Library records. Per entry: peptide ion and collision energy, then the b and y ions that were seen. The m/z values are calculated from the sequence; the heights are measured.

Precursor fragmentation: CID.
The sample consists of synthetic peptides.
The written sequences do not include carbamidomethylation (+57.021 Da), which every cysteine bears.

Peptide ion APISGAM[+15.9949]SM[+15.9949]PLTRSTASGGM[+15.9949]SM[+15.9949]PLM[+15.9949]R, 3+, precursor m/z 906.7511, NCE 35
497.27/59 b6, 532.29/412 y4, 644.31/235 b7, 673.33/118 b13(2+)
679.33/59 y5, 716.85/118 b14(2+), 765.35/177 y14(2+), 766.36/177 y6
767.37/177 b15(2+), 802.89/235 b16(2+), 815.87/177 y15(2+), 846.41/59 b17(2+)
872.41/177 y16(2+), 874.92/118 b18(2+), 878.37/235 b9, 920.94/588 y17(2+)
970.42/118 y8, 976.95/118 b20(2+), 994.46/177 y18(2+), 1020.46/59 b21(2+)
1027.44/235 y9, 1037.97/353 y19(2+), 1088.51/59 b11, 1093.98/353 b22(2+)
1111.49/412 y20(2+), 1114.47/353 y10, 1147.01/235 y21(2+), 1175.52/529 y22(2+)
1185.51/235 y11, 1199.05/59 b24(2+), 1219.04/1000 y23(2+), 1272.57/118 b25(2+)
1275.58/294 y24(2+), 1432.69/59 b14

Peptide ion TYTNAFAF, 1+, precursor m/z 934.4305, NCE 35
480.21/23 b4, 551.25/273 b5, 569.27/45 y5, 670.32/227 y6
698.31/727 b6, 769.35/1000 b7

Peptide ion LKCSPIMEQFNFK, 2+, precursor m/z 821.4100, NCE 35
242.19/60 b2, 294.18/40 y2, 402.22/170 b3, 406.70/10 y6(2+)
408.22/50 y3, 472.22/30 y7(2+), 489.25/140 b4, 544.27/10 b9(2+)
555.29/90 y4, 577.29/70 y9(2+), 586.30/20 b5, 620.81/10 y10(2+)
674.82/20 b11(2+), 683.35/170 y5, 699.39/70 b6, 700.82/50 y11(2+)
748.36/40 b12(2+), 764.87/200 y12(2+), 812.39/1000 y6, 830.43/30 b7
943.43/190 y7, 959.47/110 b8, 1056.52/40 y8, 1087.53/60 b9
1153.57/640 y9, 1234.60/60 b10, 1240.60/380 y10, 1348.64/50 b11
1400.63/560 y11, 1495.71/40 b12

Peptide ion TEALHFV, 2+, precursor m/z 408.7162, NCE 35
231.10/500 b2, 265.15/40 y2, 302.13/70 b3, 350.18/60 b6(2+)
358.19/20 y6(2+), 402.21/60 y3, 515.30/90 y4, 552.28/30 b5
586.33/1000 y5, 699.35/30 b6, 715.38/30 y6

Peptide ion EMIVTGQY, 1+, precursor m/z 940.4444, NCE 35
310.14/40 y2, 367.16/20 y3, 374.17/90 b3, 468.21/470 y4
473.24/150 b4, 567.28/450 y5, 574.29/280 b5, 631.31/160 b6
680.36/180 y6, 759.37/1000 b7

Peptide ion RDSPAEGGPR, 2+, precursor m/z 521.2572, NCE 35
175.12/70 y1, 272.14/230 b2, 329.19/10 y3, 342.18/70 y7(2+)
359.17/90 b3, 386.21/1000 y4, 443.21/150 y9(2+), 456.22/30 b4
515.26/340 y5, 527.26/40 b5, 586.29/60 y6, 656.30/810 b6
683.35/220 y7, 713.32/110 b7, 770.34/730 b8, 867.40/120 b9
885.41/220 y9

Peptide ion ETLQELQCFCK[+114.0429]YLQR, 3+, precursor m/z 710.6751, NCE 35
231.10/10 b2, 303.18/90 y2, 344.18/20 b3, 411.24/170 y5(2+)
416.26/170 y3, 472.24/30 b4, 491.25/220 y6(2+), 564.78/190 y7(2+)
579.32/250 y4, 601.28/30 b5, 644.80/1000 y8(2+), 765.37/710 y10(2+)
776.35/10 b11(2+), 821.46/250 y5, 829.89/680 y11(2+), 842.43/40 b7
857.88/30 b12(2+), 893.92/460 y12(2+), 914.42/10 b13(2+), 950.46/310 y13(2+)
978.45/20 b14(2+), 981.49/30 y6, 1000.99/20 y14(2+), 1002.46/20 b8
1128.56/20 y7, 1149.52/10 b9, 1288.59/10 y8